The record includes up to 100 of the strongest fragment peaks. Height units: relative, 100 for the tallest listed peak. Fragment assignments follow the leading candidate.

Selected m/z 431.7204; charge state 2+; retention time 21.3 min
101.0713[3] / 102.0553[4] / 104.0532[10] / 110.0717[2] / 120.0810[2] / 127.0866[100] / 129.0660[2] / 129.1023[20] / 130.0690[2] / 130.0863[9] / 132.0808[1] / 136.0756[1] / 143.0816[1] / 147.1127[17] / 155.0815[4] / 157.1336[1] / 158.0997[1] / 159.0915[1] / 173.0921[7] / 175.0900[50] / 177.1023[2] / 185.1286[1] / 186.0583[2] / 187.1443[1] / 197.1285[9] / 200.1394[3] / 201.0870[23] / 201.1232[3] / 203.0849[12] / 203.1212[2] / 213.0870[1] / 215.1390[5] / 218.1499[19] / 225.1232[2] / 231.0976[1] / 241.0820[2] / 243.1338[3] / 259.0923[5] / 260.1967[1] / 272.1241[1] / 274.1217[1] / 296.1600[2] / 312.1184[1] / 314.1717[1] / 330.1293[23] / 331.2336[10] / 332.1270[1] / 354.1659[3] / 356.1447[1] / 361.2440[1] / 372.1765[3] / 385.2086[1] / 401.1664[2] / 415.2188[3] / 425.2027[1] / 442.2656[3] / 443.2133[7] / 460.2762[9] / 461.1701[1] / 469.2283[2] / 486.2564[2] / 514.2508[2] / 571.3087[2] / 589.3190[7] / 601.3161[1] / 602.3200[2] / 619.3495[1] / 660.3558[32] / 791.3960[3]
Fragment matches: y(1) +K = 147.1127; y(2) +A = 218.1499; y(3) +L = 331.2336; y(4) +E = 460.2762; y(5) +E = 589.3190; y(6) +A = 660.3558; y(7) +M = 791.3960; b(2) +AM = 203.0849; b(3) +A = 274.1217; y(1)-H2O = 129.1023; y(1)-NH3 = 130.0863; y(2)-H2O = 200.1394; y(2)-NH3 = 201.1232; y(4)-H2O = 442.2656; y(5)-H2O = 571.3087; a(2) = 175.0900; int(LA-CO) = 157.1336; int(AE-CO) = 173.0921; int(LA) = 185.1286; int(AE) = 201.0870; int(EL-CO) = 215.1390; int(EL-H2O) = 225.1232; int(EE-CO) = 231.0976; int(EE-H2O) = 241.0820; int(EL) = 243.1338; int(EE) = 259.0923; int(ELA-H2O) = 296.1600; int(AEE-H2O) = 312.1184; int(ELA) = 314.1717; int(AEE) = 330.1293; int(MAE) = 332.1270; int(EEL-H2O) = 354.1659; int(EEL) = 372.1765; int(AEEL) = 443.2133; int(MAEE) = 461.1701; E immonium = 102.0553; M immonium = 104.0532
Peptide matches:
1. AMAEELAK	99%
Elemental formula: C36H63N9O13S | Error: -0.4 ppm | Matched intensity: 66% | Backbone bonds with an ion: 7 of 7 | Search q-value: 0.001

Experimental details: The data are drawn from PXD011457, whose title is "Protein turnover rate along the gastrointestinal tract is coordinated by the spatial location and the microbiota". The biological material was derived from Mus musculus. Sample conditions: fraction: SAX fraction pH 11. Proteolytic enzyme: trypsin. Fragmentation: HCD.